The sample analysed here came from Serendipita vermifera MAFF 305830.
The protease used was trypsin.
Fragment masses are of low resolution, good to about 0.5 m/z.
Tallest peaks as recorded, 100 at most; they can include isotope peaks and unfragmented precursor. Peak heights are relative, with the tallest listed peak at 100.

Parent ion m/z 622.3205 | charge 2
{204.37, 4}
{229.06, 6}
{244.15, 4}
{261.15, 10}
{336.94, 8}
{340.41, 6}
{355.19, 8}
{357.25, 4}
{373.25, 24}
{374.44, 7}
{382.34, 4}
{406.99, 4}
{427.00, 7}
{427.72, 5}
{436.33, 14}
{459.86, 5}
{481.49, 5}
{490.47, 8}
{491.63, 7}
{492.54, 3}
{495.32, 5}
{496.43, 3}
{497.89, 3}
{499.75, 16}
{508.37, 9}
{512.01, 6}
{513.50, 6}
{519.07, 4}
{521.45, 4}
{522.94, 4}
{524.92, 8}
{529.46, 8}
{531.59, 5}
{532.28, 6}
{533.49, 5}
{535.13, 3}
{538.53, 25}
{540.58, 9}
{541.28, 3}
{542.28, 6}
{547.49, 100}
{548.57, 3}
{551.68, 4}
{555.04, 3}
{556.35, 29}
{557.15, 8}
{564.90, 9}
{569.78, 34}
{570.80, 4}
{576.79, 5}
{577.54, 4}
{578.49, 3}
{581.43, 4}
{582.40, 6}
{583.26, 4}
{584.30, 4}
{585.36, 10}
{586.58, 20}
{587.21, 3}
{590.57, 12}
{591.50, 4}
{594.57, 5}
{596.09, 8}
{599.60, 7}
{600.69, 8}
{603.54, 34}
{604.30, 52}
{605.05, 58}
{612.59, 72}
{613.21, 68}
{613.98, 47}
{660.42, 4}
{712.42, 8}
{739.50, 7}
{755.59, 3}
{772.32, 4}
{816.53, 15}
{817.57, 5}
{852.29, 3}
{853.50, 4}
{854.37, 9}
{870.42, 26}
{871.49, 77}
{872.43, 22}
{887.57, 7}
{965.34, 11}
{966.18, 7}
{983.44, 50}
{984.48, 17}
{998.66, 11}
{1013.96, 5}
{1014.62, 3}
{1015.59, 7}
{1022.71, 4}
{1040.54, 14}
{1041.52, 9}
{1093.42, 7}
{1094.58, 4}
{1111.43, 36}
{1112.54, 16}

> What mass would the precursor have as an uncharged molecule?
A neutral mass of 1242.626 Da follows from (m/z − 1.00728) × 2.

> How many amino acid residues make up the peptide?
The peptide is 13 residues long.

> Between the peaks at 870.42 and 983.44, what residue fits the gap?
Gap 113.02: leucine or isoleucine (L/I), residue mass 113.08.

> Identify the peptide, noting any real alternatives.
1. LDGSPNKGTLGAN: firm

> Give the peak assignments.
  229.06 b2
  244.15 y3-NH3
  261.15 y3
  355.19 b4-H2O
  373.25 b4
  374.44 b4 13C
  436.33 y9++
  508.37 y11++
  532.28 y6
  556.35 b12++ or a6
  584.30 b6
  613.21 parent-H2O++
  660.42 y7
  712.42 b7
  854.37 y9-NH3
  870.42 b9
  871.49 y9
  872.43 y9 13C
  983.44 b10
  984.48 b10 13C
  1015.59 y11
  1040.54 b11
  1041.52 b11 13C
  1111.43 b12
  1112.54 b12 13C

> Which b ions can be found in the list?
b2, b4, b6, b7, b9, b10, b11 and b12.